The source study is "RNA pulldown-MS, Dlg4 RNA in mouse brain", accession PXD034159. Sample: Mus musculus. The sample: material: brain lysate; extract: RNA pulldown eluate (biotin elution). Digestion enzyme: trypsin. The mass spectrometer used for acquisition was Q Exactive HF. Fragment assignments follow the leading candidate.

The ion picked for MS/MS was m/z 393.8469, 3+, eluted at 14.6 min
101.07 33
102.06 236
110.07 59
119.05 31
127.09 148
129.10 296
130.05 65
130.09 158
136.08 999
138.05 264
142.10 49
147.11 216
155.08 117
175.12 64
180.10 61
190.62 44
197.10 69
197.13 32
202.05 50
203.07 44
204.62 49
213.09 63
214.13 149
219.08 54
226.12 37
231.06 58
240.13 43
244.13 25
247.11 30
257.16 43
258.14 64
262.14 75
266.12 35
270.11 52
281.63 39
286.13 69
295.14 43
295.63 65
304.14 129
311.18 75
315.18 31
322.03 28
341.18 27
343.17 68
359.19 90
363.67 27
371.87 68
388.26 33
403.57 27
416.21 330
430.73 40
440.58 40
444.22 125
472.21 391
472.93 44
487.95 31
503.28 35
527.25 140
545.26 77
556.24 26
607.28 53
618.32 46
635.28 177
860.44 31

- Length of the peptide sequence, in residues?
  Residues: 10.

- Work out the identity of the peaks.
  136.08 = imm. Y, 472.21 = b4, 416.21 = y4, 129.10 = y1-H2O, 102.06 = imm. E, 147.11 = y1, 635.28 = b5, 130.09 = y1-NH3, 214.13 = b2, 127.09 = int. GP-CO, 527.25 = y5-H2O, 444.22 = a4, 155.08 = int. GP, 359.19 = y3, 545.26 = y5, 262.14 = y2, 197.10 = b2-NH3, 343.17 = b3, 213.09 = int. PN(+0.98), 180.10 = y3^2, 607.28 = a5, 270.11 = int. GPN(+0.98), 315.18 = a3, 341.18 = y3-H2O, 244.13 = y2-H2O

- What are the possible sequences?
  GREEYEGPN(+0.98)K (99%)

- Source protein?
  Splicing factor, proline- and glutamine-rich (Sfpq, Q8VIJ6), residues 686 to 695.

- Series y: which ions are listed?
  y1, y2, y3, y4 and y5.